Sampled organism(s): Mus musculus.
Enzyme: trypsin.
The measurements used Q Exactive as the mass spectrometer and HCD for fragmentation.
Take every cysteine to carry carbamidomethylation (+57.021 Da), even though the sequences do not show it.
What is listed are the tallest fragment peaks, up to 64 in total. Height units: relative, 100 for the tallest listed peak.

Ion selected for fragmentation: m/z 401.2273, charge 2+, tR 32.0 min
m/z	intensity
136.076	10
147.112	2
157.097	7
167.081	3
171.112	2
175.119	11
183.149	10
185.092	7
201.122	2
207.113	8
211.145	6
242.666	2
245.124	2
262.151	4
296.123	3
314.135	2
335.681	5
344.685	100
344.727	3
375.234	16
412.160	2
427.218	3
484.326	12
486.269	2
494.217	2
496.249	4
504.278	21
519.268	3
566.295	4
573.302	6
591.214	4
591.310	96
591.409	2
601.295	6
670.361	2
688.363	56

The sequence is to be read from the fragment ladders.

Precursor: m/z 401.2273; charge: 2+; neutral mass: 800.440 Da.

Reading from the C-terminal end, the y series starts at water plus a proton (19.018):
y1 175.119: +156.101 = R
y2 262.151: +87.032 = S
y3 375.234: +113.083 = L/I
y4 504.278: +129.044 = E
y5 591.310: +87.032 = S
y6 688.363: +97.053 = P
From the final y ion to the full peptide (MH+): 113.08 = L/I

With a proton (1.007) as the starting point, the b ladder from the N-terminus reads:
b2 211.145: +210.138 = a gap (could be L/I + P, in either order)
b4 427.218: +216.073 = a gap (could be D + T, or E + S, in either order)
Taking water and the last b ion from MH+ leaves 356.22 = a gap that this step does not resolve

The matching peptide is LPSELSR; 800.439 Da is its calculated mass. The mass differences alone cannot distinguish L from I.

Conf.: 99%
Peak identities: internal PS-CO = 157.097, internal PS-H2O = 167.081, y1 = 175.119, a2 = 183.149, internal PS = 185.092, internal LS = 201.122, b2 = 211.145, y2-NH3 = 245.124, y2 = 262.151, internal PSE-H2O = 296.123, internal PSE = 314.135, y6-H2O++ = 335.681, y6++ = 344.685, y3 = 375.234, b4 = 427.218, y4-H2O = 486.269, y4 = 504.278, y5-H2O = 573.302, y5 = 591.310, y6 = 688.363